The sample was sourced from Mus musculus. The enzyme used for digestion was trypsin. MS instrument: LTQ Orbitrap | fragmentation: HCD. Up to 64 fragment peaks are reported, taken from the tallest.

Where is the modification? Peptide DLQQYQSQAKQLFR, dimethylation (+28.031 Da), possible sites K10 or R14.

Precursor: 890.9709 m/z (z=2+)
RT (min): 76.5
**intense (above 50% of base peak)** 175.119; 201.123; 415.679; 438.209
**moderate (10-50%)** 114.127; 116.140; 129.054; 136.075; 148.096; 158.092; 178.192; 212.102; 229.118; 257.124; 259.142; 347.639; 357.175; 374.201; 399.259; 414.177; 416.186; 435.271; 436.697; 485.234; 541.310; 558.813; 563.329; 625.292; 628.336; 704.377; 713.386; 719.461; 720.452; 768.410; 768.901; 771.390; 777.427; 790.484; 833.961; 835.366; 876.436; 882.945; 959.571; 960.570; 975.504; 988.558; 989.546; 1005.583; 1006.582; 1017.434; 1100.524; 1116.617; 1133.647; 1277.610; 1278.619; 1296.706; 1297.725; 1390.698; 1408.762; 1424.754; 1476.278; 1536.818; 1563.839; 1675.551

y(1) at 175.119, y(3) at 435.271 and y(4) at 563.329 can be matched with the modification on K10, but not with it on R14. The site is K10, that is, DLQQYQSQAK(me2)QLFR.

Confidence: 0.90
Explained peaks: y(1) at 175.119; a(2) at 201.123; y(9) at 1133.647; b(2) at 229.118; y(11) at 1424.754; y(8) isotope at 1006.582; b(3) at 357.175; y(8) at 1005.583; y(10) at 1296.706; Y immonium at 136.075; y(6) at 790.484; y(4) at 563.329; y(3) at 435.271; y(9)-NH3 at 1116.617; y(12)-NH3++ at 768.410; y(5) at 719.461; b(4) at 485.234; y(1)-NH3 at 158.092; y(8)-NH3 at 988.558; y(11)-NH3++ at 704.377; y(9)-NH3++ at 558.813